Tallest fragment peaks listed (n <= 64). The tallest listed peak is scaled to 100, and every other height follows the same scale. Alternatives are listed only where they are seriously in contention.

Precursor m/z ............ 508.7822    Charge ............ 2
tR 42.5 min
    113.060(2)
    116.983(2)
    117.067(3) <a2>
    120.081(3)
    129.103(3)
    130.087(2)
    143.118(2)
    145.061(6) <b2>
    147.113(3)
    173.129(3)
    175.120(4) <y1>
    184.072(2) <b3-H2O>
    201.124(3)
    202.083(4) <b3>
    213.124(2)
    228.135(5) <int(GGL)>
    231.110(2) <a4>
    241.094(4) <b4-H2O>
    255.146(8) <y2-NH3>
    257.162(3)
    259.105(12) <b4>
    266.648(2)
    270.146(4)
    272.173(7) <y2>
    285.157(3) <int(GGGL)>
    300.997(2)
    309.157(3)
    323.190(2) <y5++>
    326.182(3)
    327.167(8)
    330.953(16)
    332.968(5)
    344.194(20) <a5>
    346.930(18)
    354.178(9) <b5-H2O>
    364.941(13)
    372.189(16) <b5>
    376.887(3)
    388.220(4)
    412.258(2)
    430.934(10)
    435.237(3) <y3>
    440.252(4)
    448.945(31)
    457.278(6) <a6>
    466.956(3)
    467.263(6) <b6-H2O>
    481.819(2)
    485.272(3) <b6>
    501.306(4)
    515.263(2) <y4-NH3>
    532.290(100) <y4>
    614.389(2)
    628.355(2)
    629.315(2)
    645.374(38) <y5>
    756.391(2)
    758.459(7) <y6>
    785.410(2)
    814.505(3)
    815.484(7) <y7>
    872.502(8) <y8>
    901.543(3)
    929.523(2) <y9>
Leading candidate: SGGGLLPYPR
Chance of being right: 0.99
Modifications: none
Precursor error: +4.7 ppm
Explained intensity: 61%
Bond coverage: 9 of 9
Protein: Zinc finger C3H1 domain-containing protein (ZFC3H1, O60293)
Residues: 45-54
Organism: Homo sapiens

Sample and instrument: Taxon: Homo sapiens. Peptides were fragmented with HCD.